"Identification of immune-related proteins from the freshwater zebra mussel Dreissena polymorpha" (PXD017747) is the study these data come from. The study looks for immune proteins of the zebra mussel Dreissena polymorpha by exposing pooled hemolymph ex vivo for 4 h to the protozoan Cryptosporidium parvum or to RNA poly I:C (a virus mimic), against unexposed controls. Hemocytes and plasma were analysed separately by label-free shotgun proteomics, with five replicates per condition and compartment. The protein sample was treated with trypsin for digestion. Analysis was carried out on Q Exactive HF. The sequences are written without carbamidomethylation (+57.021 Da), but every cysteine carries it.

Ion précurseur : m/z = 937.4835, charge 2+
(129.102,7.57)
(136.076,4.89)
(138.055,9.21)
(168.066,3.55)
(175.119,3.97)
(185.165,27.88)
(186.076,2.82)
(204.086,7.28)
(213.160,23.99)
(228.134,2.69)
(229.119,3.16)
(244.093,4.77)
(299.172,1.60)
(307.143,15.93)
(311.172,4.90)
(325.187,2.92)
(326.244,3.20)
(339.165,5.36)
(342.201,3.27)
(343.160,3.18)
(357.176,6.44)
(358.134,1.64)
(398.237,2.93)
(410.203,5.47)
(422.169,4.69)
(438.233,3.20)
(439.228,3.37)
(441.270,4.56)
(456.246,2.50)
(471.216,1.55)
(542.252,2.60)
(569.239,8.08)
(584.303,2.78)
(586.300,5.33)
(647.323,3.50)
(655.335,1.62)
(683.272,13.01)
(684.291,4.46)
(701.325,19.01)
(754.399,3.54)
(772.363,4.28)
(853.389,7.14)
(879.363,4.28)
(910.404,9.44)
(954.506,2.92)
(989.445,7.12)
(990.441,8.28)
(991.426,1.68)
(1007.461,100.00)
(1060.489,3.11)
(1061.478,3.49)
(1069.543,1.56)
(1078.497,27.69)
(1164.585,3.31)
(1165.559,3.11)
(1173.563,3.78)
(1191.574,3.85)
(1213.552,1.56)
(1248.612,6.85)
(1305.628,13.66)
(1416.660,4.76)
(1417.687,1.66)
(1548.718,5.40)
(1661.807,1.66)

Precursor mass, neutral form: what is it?
Using (m/z − 1.00728) × 2, the mass is 1872.952 Da.

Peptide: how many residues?
Number of residues: 18.

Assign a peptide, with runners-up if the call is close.
VILDQGGLAPGGLNFDCK (confidence 90%)

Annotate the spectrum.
{"y(1)-H2O": 129.102, "a(2)": 185.165, "b(2)": 213.160, "int. LN": 228.134, "int. LD": 229.119, "int. DQ": 244.093, "int. GGLA": 299.172, "y(2)": 307.143, "int. PGGL": 325.187, "b(3)": 326.244, "int. ILD": 342.201, "int. LDQ": 357.176, "int. DQGG": 358.134, "y(3)": 422.169, "int. PGGLN": 439.228, "b(4)": 441.270, "y(4)": 569.239, "int. PGGLNF": 586.300, "y(5)": 683.272, "y(7)": 853.389, "y(8)": 910.404, "y(9)-H2O": 989.445, "y(9)-NH3": 990.441, "y(9)": 1007.461, "y(10)-H2O": 1060.489, "y(10)-NH3": 1061.478, "y(10)": 1078.497, "y(11)-H2O": 1173.563, "y(11)": 1191.574, "y(12)": 1248.612, "y(13)": 1305.628, "y(14)-NH3": 1416.660, "y(15)": 1548.718, "y(16)": 1661.807}

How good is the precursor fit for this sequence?
m/z (calc) = 937.4775; error = +6.4 ppm.

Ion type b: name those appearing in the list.
b2, b3 and b4.

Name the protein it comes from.
Xylose isomerase (DPMN_174955, A0A9D4E6C1), residues 90 to 107.